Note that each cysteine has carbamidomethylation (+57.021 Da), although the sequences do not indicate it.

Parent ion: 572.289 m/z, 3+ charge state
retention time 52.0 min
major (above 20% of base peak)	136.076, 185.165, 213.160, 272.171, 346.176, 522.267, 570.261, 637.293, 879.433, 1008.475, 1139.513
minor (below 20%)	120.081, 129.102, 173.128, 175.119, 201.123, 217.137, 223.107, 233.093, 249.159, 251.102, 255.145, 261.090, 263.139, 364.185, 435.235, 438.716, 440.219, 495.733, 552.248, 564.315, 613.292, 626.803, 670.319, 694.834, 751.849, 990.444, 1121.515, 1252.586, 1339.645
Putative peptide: VIYSLMEK[GG]DSYPR
Est. probability: 0.99
Also possible: nothing close
Calculated monoisotopic mass: 1713.8396 Da; Intensity explained: 87%; Backbone bonds with an ion: 11 of 12; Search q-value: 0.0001; From protein: Regulator of G-protein signaling 1 (Rgs1, Q9JL25); Residues: 177-189; Neutral mass: 1713.845 Da; Residues whose order the peaks leave open: V1-I2
Fragment matches: {"imm. Y": 136.076, "int(SL-CO)": 173.128, "y1": 175.119, "a2": 185.165, "int(SL)": 201.123, "b2": 213.160, "int(YS-CO)": 223.107, "int(YS-H2O)": 233.093, "int(YS)": 251.102, "y2-NH3": 255.145, "int(ME)": 261.090, "y2": 272.171, "int(IYS-H2O)": 346.176, "int(IYS)": 364.185, "y3": 435.235, "y6^2": 440.219, "y7-H2O^2": 495.733, "y4": 522.267, "y8^2": 570.261, "y9^2": 626.803, "y5": 637.293, "y10^2": 670.319, "y11^2": 751.849, "y6": 879.433, "y7": 1008.475, "y8": 1139.513}

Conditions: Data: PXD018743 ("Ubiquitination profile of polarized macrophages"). The sample comes from Mus musculus. Conditions of this sample: material: macrophages; treatment: lipopolysaccharide; extract: K-ε-GG ubiquitin remnant peptide enrichment. Proteins were digested with trypsin. These are HCD spectra acquired on Q Exactive.